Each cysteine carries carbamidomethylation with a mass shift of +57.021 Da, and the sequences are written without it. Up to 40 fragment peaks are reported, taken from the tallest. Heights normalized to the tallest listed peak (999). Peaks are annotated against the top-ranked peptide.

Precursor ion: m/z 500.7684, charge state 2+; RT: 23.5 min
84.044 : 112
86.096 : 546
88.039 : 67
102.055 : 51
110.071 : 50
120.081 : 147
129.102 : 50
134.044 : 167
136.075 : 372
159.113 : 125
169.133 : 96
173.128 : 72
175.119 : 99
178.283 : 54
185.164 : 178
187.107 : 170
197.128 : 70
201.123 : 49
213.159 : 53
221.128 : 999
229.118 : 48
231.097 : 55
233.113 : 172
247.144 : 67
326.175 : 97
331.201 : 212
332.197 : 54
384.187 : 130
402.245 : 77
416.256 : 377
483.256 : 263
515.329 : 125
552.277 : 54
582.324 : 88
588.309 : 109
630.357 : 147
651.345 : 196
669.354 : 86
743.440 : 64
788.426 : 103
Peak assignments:
- y1, 134.04
- y2, 233.11
- b2, 197.13
- b5, 483.26
- b6, 582.32
- b7, 669.35
- b7-18, 651.35
- a2, 169.13
- D immonium, 88.04
Call: VPTANVSVVD 99%
Modifications: none | Elemental formula: C43H73N11O16 | Calculated monoisotopic mass: 999.5237 Da | Precursor neutral mass: 999.522 Da | Termini: one end was not made by the enzyme | Order not fixed by the main ion series: V1-P2, T3-N5

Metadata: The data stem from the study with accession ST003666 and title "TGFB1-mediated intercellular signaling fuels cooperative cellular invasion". Source species: Homo sapiens. Sample details: material: conditioned medium; strain: leader subpopulation. The digesting enzyme was trypsin. MS2 spectra: HCD, acquired on Thermo Orbitrap Fusion Lumos Tribrid.